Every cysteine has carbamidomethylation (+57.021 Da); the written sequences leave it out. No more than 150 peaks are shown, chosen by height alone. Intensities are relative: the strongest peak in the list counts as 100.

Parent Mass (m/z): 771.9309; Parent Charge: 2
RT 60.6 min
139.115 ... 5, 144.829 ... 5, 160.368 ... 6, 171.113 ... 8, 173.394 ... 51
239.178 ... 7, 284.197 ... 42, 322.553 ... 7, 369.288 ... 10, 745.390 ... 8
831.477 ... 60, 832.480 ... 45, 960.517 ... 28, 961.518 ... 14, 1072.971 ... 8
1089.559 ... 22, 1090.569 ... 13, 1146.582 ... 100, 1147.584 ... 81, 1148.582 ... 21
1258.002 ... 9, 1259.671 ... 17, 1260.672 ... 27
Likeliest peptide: LGLIGQ[Deamidated]EPLFEIGR
Probability: 90%
Other contenders: none
Monoisotopic mass: 1541.8453 Da
Error: +1.2 ppm
Matched intensity: 76%
Bonds covered: 6 of 13
From protein: mRNA interferase (mazF9, A0A0D8FWG6)
Protein positions: 91-104
Species: Ferrimicrobium acidiphilum
Order not fixed by the main ion series: L1-G2, P8-R14
Marked peaks: 171.113 b2 | 284.197 b3 | 831.477 y7 | 832.480 y7 13C | 960.517 y8 | 961.518 y8 13C | 1089.559 y9 | 1090.569 y9 13C | 1146.582 y10 | 1147.584 y10 13C | 1148.582 y10 13C2 | 1259.671 y11

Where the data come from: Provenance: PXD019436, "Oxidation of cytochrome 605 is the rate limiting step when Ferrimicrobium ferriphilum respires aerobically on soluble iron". The sample was obtained from Ferrimicrobium acidiphilum DSM 19497. Recorded for this sample: run type: fraction series; strain: DSM 19497; material: cells; fraction: basic reverse phase fraction 12. enzyme=trypsin. MS/MS on Orbitrap Fusion, fragmentation by HCD.